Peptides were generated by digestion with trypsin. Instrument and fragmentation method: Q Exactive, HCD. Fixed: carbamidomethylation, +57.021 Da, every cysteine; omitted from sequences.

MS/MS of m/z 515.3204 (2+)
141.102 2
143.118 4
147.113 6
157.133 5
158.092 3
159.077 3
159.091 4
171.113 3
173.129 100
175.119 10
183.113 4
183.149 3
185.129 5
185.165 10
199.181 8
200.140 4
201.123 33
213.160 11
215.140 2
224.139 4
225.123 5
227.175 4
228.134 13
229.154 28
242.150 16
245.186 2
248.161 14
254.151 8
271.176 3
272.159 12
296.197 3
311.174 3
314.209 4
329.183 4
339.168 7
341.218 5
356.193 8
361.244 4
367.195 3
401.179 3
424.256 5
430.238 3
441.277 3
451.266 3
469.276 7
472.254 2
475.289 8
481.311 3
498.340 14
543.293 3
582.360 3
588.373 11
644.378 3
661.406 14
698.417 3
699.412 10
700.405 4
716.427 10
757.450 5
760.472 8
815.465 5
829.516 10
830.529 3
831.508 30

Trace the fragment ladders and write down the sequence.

A neutral mass of 1028.626 Da follows from the precursor at m/z 515.3204 with charge 2+.

y series read C-terminus first; origin at water plus a proton (19.018):
y1 147.113: +128.095 = K
y2 248.161: +101.048 = T
y3 361.244: +113.083 = L/I
y4 475.289: +114.045 = N
y5 588.373: +113.084 = L/I
y6 716.427: +128.054 = Q
y7 829.516: +113.089 = L/I
Difference between MH+ and the last y ion: 200.12 = a gap that fits L/I + S, or T + V (order open)

Reading the b ions from the N-terminus, with a proton (1.007) as the start:
b2 201.123: +200.116 = a gap that fits L/I + S, or T + V (order open)
b3 314.209: +113.086 = L/I

These singly charged ions give only part of the sequence: {200.116}LQLNLTK. Each L may be isoleucine.

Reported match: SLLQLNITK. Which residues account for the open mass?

- SL: calculated 200.116, observed 200.116
Total: 1028.623 Da calculated, 1028.626 Da from the precursor.

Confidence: near certain
Peaks accounted for: y1 (147.11), a2 (173.13), b2-H2O (183.11), internal LL-CO (199.18), internal LN-CO (200.14), b2 (201.12), internal IT (215.14), internal LL (227.18), internal LN (228.13), internal LQ (242.15), y2 (248.16), b3-H2O (296.20), internal NIT-H2O (311.17), b3 (314.21), internal NIT (329.18), internal LNI (341.22), internal QLN (356.19), y3 (361.24), b4-H2O (424.26), internal LQLN (469.28), y4 (475.29), y5 (588.37), y6-H2O (698.42), y6-NH3 (699.41), y6 (716.43), y7 (829.52)